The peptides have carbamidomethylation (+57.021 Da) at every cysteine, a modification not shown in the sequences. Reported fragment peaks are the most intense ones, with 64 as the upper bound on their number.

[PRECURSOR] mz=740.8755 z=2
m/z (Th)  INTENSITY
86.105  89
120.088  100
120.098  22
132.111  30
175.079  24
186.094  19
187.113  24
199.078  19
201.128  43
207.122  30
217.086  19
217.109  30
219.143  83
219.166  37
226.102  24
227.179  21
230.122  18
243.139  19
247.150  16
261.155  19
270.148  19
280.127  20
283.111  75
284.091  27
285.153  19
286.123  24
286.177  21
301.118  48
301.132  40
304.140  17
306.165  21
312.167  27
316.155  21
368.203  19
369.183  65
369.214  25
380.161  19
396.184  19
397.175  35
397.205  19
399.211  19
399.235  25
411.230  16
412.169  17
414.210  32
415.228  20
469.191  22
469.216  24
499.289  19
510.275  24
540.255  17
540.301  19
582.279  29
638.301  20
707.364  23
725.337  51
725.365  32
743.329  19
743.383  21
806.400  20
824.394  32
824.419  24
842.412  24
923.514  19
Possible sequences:
#1 QGDIIESVVFSSSL: secure, 99%
PTMs: none
Error: -6.2 ppm
Bond coverage: 8 of 13
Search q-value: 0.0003
Protein's organism: Helicobacter pylori
Interpreted peaks: y2 at 219.143, y3 at 306.165, y5 at 540.255, b2 at 186.094, b3 at 301.118, b4 at 414.210, b7 at 743.383, b8 at 842.412, y2-H2O at 201.128, b3-H2O at 283.111, b3-NH3 at 284.091, b4-H2O at 396.184, b4-NH3 at 397.175, b5-NH3 at 510.275, b6-H2O at 638.301, b7-H2O at 725.337, b8-H2O at 824.419, b9-H2O at 923.514, internal SVV at 286.177, internal ESV at 316.155, internal GDII at 399.235, internal ESVV at 415.228

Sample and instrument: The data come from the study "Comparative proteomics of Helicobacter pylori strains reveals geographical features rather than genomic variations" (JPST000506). Sample details: organism: Helicobacter pylori. Enzyme used for proteolysis: trypsin.